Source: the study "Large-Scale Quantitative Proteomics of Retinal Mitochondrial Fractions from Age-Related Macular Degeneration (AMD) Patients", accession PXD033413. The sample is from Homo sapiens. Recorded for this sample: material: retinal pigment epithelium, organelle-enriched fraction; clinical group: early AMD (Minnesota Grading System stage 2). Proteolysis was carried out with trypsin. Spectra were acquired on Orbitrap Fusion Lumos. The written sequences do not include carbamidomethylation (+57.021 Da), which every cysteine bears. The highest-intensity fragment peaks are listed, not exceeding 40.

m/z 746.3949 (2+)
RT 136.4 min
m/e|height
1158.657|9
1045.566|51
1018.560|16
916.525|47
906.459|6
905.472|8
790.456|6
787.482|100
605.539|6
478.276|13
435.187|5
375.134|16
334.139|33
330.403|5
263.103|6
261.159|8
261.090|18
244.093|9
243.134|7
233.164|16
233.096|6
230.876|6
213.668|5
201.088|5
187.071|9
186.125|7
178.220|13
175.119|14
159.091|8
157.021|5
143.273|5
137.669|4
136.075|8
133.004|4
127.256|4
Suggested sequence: ADFLEQ(+0.98)PVLGFVR 0.99
Mods: deamidation on Q6
Formula: C70H106N16O20
Precursor error: -1.1 ppm
Matched intensity: 64%
Protein's organism: Homo sapiens
Measured neutral mass: 1490.775 Da
Residues whose order the peaks leave open: A1-D2, P7-L9, G10-V12
Peak annotations: 787.482 -> y7+ | 1045.566 -> y9+ | 916.525 -> y8+ | 334.139 -> b3+ | 233.164 -> int. FL-CO | 175.119 -> y1+ | 478.276 -> y4+ | 187.071 -> b2+ | 1158.657 -> y10+ | 261.159 -> int. FL | 243.134 -> int. LE | 263.103 -> int. DF